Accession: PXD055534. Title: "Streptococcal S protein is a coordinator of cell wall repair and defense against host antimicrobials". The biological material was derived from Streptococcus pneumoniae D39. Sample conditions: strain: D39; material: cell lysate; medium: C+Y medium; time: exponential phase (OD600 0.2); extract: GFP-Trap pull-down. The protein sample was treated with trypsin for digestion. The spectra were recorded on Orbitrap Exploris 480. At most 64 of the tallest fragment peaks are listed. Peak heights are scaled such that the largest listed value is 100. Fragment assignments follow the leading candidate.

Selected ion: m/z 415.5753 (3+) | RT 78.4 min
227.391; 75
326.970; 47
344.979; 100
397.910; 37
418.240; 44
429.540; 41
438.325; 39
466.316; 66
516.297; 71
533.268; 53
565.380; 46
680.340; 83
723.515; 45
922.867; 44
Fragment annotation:
mz,ion
418.240,y(4)+
533.268,y(5)+
680.340,y(6)+
466.316,b(4)+
565.380,b(5)+
Possible identities:
1) RVPIVFDSGVR 90%
Mods: none
Formula: C56H93N17O15
Monoisotopic mass: 1243.7037 Da
Precursor mass error: +0.3 ppm
Matched intensity: 37%
Cleavages seen: 4 of 10
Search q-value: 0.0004
From protein: L-lactate oxidase (lctO, A0A0H2ZRA5)
Residues: 284-294
Protein's organism: Streptococcus pneumoniae
Residues the ladder does not order: R1-I4, S8-R11